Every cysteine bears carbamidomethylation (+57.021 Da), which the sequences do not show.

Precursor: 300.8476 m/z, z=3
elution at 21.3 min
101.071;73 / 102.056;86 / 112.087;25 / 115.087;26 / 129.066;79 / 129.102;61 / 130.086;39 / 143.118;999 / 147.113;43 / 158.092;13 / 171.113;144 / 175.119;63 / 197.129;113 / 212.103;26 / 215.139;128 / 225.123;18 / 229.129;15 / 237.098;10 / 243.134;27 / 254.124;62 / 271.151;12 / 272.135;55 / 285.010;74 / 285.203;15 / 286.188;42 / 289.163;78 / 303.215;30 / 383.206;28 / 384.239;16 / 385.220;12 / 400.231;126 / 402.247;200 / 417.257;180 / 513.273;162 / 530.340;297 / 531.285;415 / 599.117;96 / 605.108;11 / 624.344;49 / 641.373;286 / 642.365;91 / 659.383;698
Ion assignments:
* 147.113 = y1 +K
* 303.215 = y2 +R
* 417.257 = y3 +N
* 530.340 = y4 +L
* 659.383 = y5 +E
* 129.066 = b2 +AG
* 129.102 = y1-H2O
* 130.086 = y1-NH3
* 285.203 = y2-H2O
* 286.188 = y2-NH3
* 400.231 = y3-NH3
* 641.373 = y5-H2O
* 101.071 = a2
* 384.239 = int LNR
* 102.056 = immonium E
* 112.087 = immonium R-NH3
Proposed peptide: AGIELNRK - confident, 99%
Modifications: none
Theoretical neutral mass: 899.5189 Da
Mass error: +2.3 ppm
Intensity explained: 42%
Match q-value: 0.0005
Order not shown by the fragments: A1-G2

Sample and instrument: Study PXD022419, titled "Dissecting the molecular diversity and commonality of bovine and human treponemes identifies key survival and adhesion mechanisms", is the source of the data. Sample details: material: cell pellet. Digestion protease: trypsin. Recorded on Q Exactive.